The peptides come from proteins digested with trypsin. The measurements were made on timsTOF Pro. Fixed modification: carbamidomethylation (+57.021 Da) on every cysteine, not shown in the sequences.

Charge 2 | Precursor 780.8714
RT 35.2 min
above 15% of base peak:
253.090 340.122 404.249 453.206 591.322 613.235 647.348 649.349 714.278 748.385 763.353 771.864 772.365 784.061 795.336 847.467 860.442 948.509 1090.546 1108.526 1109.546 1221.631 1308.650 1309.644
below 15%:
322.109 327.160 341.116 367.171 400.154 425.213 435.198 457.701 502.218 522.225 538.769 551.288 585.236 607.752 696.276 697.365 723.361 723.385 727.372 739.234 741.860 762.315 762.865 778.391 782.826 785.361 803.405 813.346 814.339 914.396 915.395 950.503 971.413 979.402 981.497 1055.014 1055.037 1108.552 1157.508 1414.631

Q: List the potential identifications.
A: DHSLCTVTGWGLSK - firm, 99%

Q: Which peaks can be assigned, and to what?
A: 404.249 is y4; 647.348 is y6; 748.385 is y7; 847.467 is y8; 948.509 is y9; 1108.552 is y10; 1221.631 is y11; 1308.650 is y12; 723.361 is y13 2+; 253.090 is b2; 340.122 is b3; 453.206 is b4; 613.235 is b5; 714.278 is b6; 813.346 is b7; 914.396 is b8; 457.701 is b8 2+; 971.413 is b9; 1157.508 is b10; 607.752 is b11 2+; 1414.631 is b13; 1090.546 is y10-H2O; 322.109 is b3-H2O; 435.198 is b4-H2O; 696.276 is b6-H2O; 795.336 is b7-H2O; 425.213 is a4; 585.236 is a5; 771.864 is prec-H2O 2+; 772.365 is prec-NH3 2+; 1309.644 is y12 M+1

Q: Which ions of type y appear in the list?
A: y4, y6, y7, y8, y9, y10, y11, y12 and y13.

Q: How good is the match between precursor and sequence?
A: Error -7.7 ppm vs. calculated m/z 780.8774.

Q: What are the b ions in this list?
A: b2, b3, b4, b5, b6, b7, b8, b9, b10, b11 and b13.